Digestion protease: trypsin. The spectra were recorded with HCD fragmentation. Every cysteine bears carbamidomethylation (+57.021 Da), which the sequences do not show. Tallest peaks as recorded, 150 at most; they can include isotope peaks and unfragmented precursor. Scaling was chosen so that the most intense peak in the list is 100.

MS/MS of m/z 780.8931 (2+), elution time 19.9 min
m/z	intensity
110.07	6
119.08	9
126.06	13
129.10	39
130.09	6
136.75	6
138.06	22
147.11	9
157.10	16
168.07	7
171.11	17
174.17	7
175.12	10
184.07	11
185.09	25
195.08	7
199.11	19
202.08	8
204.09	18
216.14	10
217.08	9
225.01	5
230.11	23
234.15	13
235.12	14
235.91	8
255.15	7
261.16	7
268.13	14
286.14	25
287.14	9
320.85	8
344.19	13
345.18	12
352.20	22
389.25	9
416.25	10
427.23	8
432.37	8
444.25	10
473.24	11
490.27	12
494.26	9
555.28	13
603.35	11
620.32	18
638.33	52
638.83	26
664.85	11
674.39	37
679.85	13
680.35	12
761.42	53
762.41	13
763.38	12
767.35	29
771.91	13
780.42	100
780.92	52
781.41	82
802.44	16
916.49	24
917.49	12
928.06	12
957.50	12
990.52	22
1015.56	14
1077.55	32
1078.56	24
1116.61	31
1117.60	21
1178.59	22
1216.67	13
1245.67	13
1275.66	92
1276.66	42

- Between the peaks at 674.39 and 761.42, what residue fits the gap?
  Difference 87.03, in line with serine (S) (residue mass 87.03).

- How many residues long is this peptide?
  It contains 15 residues.

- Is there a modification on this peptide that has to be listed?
  No.

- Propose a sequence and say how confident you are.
    SPTPTSTQSPTSTLR (0.90)

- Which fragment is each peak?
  [(157.10, "a(2)"), (175.12, "y(1)"), (185.09, "b(2)"), (268.13, "b(3)-H2O"), (286.14, "b(3)"), (287.14, "b(3)+i"), (389.25, "y(3)"), (638.33, "y(12)²⁺"), (638.83, "y(12)²⁺+i"), (674.39, "y(6)"), (679.85, "y(13)-H2O²⁺"), (680.35, "y(13)-H2O²⁺+i"), (761.42, "y(7)"), (762.41, "y(7)+i"), (990.52, "y(9)"), (1077.55, "y(10)"), (1078.56, "y(10)+i"), (1178.59, "y(11)"), (1275.66, "y(12)"), (1276.66, "y(12)+i")]

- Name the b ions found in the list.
  b2 and b3.

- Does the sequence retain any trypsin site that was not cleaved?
  Missed cleavages: none.

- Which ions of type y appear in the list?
  y1, y3, y6, y7, y9, y10, y11 and y12.